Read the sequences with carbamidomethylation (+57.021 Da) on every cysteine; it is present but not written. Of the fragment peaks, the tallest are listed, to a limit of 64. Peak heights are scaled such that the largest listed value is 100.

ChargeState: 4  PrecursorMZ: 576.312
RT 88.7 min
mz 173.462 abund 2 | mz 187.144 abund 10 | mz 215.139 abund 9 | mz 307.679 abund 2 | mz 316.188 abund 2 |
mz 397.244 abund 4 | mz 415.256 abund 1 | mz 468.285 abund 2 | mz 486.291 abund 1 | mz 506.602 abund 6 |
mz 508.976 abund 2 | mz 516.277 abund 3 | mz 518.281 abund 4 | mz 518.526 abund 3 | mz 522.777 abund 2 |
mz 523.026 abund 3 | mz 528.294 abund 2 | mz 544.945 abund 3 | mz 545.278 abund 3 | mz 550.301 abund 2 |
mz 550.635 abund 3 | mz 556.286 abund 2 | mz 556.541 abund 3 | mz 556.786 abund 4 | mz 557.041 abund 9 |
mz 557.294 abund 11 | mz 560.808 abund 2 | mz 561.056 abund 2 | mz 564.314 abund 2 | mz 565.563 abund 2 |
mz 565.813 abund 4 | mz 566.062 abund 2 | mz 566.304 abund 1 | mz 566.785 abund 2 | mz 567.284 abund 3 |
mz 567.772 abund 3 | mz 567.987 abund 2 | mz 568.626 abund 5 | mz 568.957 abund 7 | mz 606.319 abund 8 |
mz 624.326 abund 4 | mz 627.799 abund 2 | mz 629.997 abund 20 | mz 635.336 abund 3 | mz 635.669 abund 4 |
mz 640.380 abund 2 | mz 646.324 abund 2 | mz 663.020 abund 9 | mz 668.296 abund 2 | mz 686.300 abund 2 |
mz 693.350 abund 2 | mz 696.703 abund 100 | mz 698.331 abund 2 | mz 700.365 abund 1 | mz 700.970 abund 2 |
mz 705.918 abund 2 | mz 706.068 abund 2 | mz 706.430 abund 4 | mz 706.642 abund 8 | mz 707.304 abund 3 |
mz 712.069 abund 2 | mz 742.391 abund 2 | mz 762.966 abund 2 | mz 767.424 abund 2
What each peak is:
624.33 y11^2
506.60 y14^3 +GGR
544.95 y15^3 +D
568.63 y16^3 +A
606.32 y17^3 +L
630.00 y18^3 +A
663.02 y19^3 +V
696.70 y20^3 +T
522.78 y20^4
215.14 b2 +TI
316.19 b3 +T
415.26 b4 +V
486.29 b5 +A
528.29 b11^2
567.28 y10-NH3^2
397.24 b4-H2O
468.29 b5-H2O
767.42 b8-H2O
187.14 a2
523.03 y20^4 M+1
545.28 y15^3 M+1
568.96 y16^3 M+1
Peptide: TITVALADGGRPDNTGRGYVLR
Confidence: probable
Mods: none; Formula: C98H164N32O32; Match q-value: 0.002; Species: Mus musculus; Precursor neutral mass: 2301.219 Da

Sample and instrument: The sample was prepared from Mus musculus. Recorded for this sample: run type: fraction series; strain: C57BL/6; material: hippocampus; extract: synaptosome fraction; treatment: DSSO cross-linking; fraction: SCX fraction 17. The protein sample was treated with trypsin for digestion. Measured on LTQ Orbitrap Elite (CID).